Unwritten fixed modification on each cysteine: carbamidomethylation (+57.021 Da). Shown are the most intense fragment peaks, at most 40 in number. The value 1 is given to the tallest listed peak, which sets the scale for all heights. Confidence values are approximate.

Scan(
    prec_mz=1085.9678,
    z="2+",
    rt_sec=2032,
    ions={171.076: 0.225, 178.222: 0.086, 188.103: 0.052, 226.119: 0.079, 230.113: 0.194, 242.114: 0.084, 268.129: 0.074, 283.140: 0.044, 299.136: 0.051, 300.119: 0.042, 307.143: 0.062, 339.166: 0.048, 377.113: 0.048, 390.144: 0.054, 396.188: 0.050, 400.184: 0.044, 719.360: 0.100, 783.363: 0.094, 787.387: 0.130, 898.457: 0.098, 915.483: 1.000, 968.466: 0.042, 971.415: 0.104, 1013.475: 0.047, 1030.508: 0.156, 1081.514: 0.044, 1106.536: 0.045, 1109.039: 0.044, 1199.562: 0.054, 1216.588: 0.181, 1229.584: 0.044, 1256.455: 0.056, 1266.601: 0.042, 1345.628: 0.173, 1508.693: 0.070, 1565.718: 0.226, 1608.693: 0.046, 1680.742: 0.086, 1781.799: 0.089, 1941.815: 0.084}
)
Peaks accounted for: 915.483: y7, 1565.718: y12, 230.113: b2, 1216.588: y9, 1345.628: y10, 1030.508: y8, 971.415: y15++, 719.360: y5, 898.457: y7-NH3, 783.363: y12++, 1781.799: y14, 1680.742: y13, 1941.815: y15, 1508.693: y11, 307.143: y2, 1256.455: b10, 390.144: b3, 1199.562: y9-NH3, 377.113: internal CTD, 1013.475: y8-NH3
Suggested sequence: TQCTDGYEWDPVRQQCK
Reliability: secure, 99%
Chemical formula: C90H135N27O32S2 | Mass error: +0.1 ppm | Matched intensity: 69% | Cleavages seen: 11 of 16 | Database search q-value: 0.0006 | Protein: EGF-containing fibulin-like extracellular matrix protein 1 (EFEMP1, Q12805) | Organism: Homo sapiens | Observed mass: 2169.921 Da | Peptide ends: one end was not made by the enzyme | Order taken from the database: T1-Q2, P11-V12, R13-Q15, C16-K17

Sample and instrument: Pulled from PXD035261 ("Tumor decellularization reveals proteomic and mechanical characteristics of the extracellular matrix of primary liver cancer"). The specimen is from Homo sapiens. Cleavage enzyme: trypsin. Instrument: Orbitrap Fusion Lumos (fragmentation by HCD).